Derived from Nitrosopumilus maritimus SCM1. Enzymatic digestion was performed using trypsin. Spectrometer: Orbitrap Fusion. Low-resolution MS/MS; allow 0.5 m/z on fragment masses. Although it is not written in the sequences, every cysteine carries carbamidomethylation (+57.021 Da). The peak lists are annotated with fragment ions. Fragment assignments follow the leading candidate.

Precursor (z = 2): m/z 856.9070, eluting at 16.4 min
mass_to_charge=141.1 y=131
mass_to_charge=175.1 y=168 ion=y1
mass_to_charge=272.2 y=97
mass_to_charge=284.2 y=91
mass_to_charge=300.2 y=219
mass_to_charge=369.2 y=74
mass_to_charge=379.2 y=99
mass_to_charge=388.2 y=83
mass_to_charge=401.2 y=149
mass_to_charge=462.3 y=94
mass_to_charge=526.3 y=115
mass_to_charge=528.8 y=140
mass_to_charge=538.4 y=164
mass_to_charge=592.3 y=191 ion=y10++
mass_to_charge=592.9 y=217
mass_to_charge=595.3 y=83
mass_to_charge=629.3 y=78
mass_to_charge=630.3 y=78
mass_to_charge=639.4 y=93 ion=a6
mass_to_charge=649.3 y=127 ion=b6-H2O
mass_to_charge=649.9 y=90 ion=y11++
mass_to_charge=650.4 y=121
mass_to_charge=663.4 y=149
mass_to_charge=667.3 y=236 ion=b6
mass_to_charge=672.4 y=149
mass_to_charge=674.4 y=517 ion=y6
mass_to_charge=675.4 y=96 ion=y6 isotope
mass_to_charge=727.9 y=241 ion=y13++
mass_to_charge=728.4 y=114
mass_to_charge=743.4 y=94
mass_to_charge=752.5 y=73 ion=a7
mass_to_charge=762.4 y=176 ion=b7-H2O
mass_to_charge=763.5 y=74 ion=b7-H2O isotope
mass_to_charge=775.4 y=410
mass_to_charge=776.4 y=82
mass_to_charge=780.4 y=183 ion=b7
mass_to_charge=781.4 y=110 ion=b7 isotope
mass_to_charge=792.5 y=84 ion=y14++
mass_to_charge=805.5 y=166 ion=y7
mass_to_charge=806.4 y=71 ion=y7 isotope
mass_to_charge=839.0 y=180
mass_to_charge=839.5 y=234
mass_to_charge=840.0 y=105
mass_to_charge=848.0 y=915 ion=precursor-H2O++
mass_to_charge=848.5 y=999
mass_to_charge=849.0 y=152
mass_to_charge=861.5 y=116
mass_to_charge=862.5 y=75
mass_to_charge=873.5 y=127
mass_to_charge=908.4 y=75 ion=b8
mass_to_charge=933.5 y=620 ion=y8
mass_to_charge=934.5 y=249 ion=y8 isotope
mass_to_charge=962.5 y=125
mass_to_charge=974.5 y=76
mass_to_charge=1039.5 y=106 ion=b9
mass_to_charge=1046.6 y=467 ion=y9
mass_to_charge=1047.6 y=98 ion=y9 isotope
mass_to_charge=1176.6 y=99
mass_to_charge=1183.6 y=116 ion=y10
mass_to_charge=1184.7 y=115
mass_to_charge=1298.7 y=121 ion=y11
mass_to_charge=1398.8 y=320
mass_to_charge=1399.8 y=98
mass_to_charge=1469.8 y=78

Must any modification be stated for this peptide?
Modifications to report: none.

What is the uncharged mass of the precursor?
1711.799 Da, found by subtracting 1.00728 from the m/z and multiplying the difference by 2.

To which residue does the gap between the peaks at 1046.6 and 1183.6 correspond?
The match is histidine (H): gap 137.0, residue mass 137.1.

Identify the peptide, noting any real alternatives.
EEGVDHIQMNTNGIR
Estimated confidence: 99%
Other candidates: none close

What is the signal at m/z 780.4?
The peak at m/z 780.4 comes from b7, that is, the first 7 residues (EEGVDHI), charge 1+.

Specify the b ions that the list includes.
b6, b7, b8 and b9.

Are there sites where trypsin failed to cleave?
None.

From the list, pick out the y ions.
y1, y6, y7, y8, y9, y10, y11, y13 and y14.